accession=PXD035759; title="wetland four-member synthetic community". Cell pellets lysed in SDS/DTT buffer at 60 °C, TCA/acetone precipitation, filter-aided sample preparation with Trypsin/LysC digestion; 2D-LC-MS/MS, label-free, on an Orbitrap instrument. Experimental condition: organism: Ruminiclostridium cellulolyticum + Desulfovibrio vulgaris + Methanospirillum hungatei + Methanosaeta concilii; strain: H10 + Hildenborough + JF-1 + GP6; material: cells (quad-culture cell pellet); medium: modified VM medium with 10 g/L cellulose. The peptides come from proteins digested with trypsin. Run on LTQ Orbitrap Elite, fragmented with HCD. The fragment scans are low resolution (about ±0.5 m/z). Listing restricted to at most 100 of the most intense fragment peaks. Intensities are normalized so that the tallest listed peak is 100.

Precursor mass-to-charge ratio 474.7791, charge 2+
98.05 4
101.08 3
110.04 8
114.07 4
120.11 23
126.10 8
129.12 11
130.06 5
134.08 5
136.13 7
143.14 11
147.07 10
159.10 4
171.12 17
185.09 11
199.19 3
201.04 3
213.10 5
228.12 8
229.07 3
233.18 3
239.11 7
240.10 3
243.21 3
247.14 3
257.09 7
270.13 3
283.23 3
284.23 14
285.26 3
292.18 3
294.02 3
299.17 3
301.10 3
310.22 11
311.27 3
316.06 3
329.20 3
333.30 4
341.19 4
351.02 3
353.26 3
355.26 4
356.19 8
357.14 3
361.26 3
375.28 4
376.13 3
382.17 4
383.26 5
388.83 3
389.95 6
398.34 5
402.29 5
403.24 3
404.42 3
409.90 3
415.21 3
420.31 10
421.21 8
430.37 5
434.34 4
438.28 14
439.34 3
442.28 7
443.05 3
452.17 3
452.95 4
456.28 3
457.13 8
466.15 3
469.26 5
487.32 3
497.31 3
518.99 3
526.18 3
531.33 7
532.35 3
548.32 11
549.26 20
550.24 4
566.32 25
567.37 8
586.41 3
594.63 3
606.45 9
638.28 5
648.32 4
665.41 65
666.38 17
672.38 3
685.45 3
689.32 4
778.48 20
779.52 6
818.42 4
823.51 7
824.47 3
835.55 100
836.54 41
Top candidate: IGIVQQYK
Assignment confidence: secure
Mods: none; Molecular formula: C44H73N11O12; Calculated monoisotopic mass: 947.5440 Da; Precursor mass error: -0.4 ppm; Taxon: Ruminiclostridium cellulolyticum; Measured neutral mass: 947.544 Da
Ions assigned:
y1-18: 129.12
imm. Y: 136.13
a2: 143.14
y1: 147.07
b2: 171.12
b3: 284.23
y2-18: 292.18
y2: 310.22
b4: 383.26
y3-18: 420.31
y3: 438.28
y3+i: 439.34
y4-18: 548.32
y4-17: 549.26
y4-17+i: 550.24
y4: 566.32
y4+i: 567.37
y5: 665.41
y5+i: 666.38
y6: 778.48
y6+i: 779.52
y7-17: 818.42
y7: 835.55
y7+i: 836.54